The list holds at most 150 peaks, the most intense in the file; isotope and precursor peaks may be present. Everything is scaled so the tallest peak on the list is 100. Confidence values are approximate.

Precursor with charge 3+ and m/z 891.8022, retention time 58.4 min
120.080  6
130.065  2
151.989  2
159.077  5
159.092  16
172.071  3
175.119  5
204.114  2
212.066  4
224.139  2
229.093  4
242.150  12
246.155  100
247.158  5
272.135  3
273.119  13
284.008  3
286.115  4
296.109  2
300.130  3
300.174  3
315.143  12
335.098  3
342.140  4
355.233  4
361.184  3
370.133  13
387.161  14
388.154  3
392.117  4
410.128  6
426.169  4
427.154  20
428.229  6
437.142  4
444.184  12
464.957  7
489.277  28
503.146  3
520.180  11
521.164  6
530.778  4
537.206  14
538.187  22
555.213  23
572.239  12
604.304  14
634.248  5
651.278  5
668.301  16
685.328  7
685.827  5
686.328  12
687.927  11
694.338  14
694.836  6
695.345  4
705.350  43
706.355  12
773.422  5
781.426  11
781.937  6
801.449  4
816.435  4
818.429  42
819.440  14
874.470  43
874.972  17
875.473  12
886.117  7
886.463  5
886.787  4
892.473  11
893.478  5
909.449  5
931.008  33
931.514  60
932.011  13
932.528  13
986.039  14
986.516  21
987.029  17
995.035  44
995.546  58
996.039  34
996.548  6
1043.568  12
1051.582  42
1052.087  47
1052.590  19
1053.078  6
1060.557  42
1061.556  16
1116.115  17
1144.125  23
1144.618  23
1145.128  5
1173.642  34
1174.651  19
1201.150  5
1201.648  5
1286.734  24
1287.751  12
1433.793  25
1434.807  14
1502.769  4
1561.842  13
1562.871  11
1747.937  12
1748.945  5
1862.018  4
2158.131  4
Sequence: TGNNGQIQLWQFLLELLTDKDAR (almost certain)
Chemical formula: C119H189N33O37 | Calculated mass: 2672.3922 Da | Error: -2.8 ppm | Bond coverage: 21 of 22 | Source protein: GA-binding protein alpha chain (GABPA, Q06546) | Protein positions: 314-336 | Precursor neutral mass: 2672.385 Da
Fragment ions: 120.08 = imm F | 159.08 = b2 | 159.09 = imm W | 172.07 = internal GN | 175.12 = y1 | 229.09 = internal NN | 242.15 = internal QI | 246.16 = y2 | 247.16 = y2 isotope | 273.12 = b3 | 286.12 = internal GNN | 300.13 = internal NGQ | 315.14 = internal WQ | 355.23 = internal IQL | 361.18 = y3 | 370.13 = b4-NH3 | 387.16 = b4 | 426.17 = b5-H2O | 427.15 = b5-NH3 | 428.23 = internal QLW | 444.18 = b5 | 489.28 = y4 | 530.78 = y9++ | 555.21 = b6-NH3 | 572.24 = b6 | 604.30 = y5 | 668.30 = b7-NH3 | 685.33 = b7 | 705.35 = y6 | 706.36 = y6 isotope | 781.43 = y13++ | 818.43 = y7 | 874.47 = y14++ | 874.97 = y14++ isotope | 875.47 = y14++ 2nd isotope | 886.12 = parent-NH3+++ | 909.45 = b9-NH3 | 931.01 = y15++ | 931.51 = y8 | 986.04 = y16-H2O++ | 986.52 = y16-NH3++ | 995.04 = y16++ | 1051.58 = y17++ | 1052.09 = y17++ isotope | 1052.59 = y17++ 2nd isotope | 1060.56 = y9 | 1061.56 = y9 isotope | 1144.13 = y19++ | 1144.62 = y19++ isotope | 1145.13 = y19++ 2nd isotope | 1173.64 = y10 | 1174.65 = y10 isotope | 1201.15 = y20++ | 1201.65 = y20++ isotope | 1286.73 = y11 | 1433.79 = y12 | 1434.81 = y12 isotope | 1561.84 = y13 | 1747.94 = y14 | 1748.95 = y14 isotope

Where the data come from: Derived from Homo sapiens. Protein cleavage by trypsin. The spectra were recorded with HCD fragmentation.